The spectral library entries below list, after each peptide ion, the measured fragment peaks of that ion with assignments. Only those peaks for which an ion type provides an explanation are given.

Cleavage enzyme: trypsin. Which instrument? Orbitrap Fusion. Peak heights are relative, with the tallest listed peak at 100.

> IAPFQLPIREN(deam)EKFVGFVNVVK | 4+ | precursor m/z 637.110
157.13 | 26 "a_2"
185.13 | 25 "b_2"
246.18 | 7 "y_2"
373.19 | 25 "internal PFQ"
459.29 | 5 "y_4"
486.27 | 10 "internal PFQL"
558.36 | 7 "y_5"
591.08 | 78 "y_20++++"
591.33 | 82 "y_20++++ isotope"
591.58 | 100 "y_20++++ 2nd isotope"
626.02 | 10 "y_16+++"
633.37 | 18 "y_11++"
663.71 | 8 "y_17+++"
706.40 | 24 "y_18+++"
755.42 | 24 "y_19+++"
762.45 | 50 "y_7"
787.77 | 47 "y_20+++"
861.52 | 21 "y_8"
938.52 | 42 "y_16++"
995.06 | 17 "y_17++"
1008.58 | 15 "y_9"
1050.58 | 9 "y_18-NH3++"
1059.09 | 13 "y_18++"
Assignment confidence: highly likely, 90%